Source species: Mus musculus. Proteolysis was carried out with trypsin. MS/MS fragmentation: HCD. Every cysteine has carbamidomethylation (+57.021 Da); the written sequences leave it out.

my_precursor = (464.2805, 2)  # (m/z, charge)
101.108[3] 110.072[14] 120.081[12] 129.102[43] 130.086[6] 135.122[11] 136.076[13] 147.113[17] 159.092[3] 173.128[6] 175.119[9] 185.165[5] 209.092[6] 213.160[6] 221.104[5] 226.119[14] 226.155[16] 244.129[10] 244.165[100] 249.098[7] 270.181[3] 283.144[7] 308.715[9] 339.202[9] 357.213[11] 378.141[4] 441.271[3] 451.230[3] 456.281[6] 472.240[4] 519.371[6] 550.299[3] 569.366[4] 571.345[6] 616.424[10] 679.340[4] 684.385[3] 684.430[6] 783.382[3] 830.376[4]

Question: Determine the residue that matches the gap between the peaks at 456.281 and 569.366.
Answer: Peak-to-peak difference 113.085; matches leucine or isoleucine (L/I), residue mass 113.084.

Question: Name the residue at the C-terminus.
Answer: K = lysine.

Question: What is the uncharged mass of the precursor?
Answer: 926.546 Da; that is (m/z − 1.00728) times 2.

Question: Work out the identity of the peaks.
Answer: y2 244.165, y1-H2O 129.102, y1 147.113, y2-H2O 226.155, b2-H2O 226.119, b3 357.213, b2 244.129, b3-H2O 339.202, internal-LV 213.160, b4 456.281, y6 684.430, y5 571.345, y1-NH3 130.086, internal-LV-CO 185.165, b5 569.366, imm K 101.108, internal-LVLD 441.271

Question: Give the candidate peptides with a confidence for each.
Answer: DKLVLDPK
Match probability: 0.99
Other candidates: none found